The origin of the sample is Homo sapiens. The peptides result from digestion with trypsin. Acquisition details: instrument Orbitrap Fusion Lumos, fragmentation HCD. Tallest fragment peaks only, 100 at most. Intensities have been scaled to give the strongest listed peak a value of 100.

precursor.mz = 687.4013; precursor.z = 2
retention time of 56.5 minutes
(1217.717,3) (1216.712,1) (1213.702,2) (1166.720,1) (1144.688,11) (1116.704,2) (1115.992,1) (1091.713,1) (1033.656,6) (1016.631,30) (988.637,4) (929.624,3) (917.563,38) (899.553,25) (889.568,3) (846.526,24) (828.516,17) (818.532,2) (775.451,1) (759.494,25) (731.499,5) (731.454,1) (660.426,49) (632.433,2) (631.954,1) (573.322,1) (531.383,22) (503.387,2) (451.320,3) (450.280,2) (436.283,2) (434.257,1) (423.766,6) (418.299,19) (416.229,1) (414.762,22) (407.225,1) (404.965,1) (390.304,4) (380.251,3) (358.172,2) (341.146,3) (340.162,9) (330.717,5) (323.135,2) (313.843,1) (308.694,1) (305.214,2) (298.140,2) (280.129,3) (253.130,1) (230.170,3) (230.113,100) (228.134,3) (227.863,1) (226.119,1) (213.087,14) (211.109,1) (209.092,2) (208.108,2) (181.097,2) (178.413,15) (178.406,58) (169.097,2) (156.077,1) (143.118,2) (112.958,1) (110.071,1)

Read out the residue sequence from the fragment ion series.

The precursor ion (m/z 687.4013, charge 2+) has a neutral mass of 1372.788 Da.

In the b series, reading runs from the N-terminus and begins at a proton (1.007):
b1 418.299: +417.292 = L/I with the terminal +304.21
b2 531.383: +113.084 = L/I
b3 660.426: +129.043 = E
b4 759.494: +99.068 = V
b5 846.526: +87.032 = S
b6 917.563: +71.037 = A
b7 1016.631: +99.068 = V
b8 1144.688: +128.057 = Q
Gap from the last b ion to MH+ - H2O: 211.10 = a gap that could be N + P

These singly charged ions give only part of the sequence: [TMTpro]-LLEVSAVQ[211.10 Da]. Read L as L or I.

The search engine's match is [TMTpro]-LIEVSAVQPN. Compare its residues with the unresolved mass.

211.10 Da is PN, whose residues add up to 211.096.
Total: 1372.789 Da calculated, 1372.788 Da from the precursor.

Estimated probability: 99%
Interpreted peaks: y2-NH3 (213.087); internal QP (226.119); internal VQ (228.134); y2 (230.113); whole tag (305.214); y3-H2O (340.162); y3-NH3 (341.146); y3 (358.172); a1 (390.304); b1 (418.299); a2 (503.387); b2 (531.383); a3 (632.433); b3 (660.426); a4 (731.499); b4 (759.494); a5 (818.532); b5-H2O (828.516); b5 (846.526); a6 (889.568); b6-H2O (899.553); b6 (917.563); a7 (988.637); b7 (1016.631); b8 (1144.688)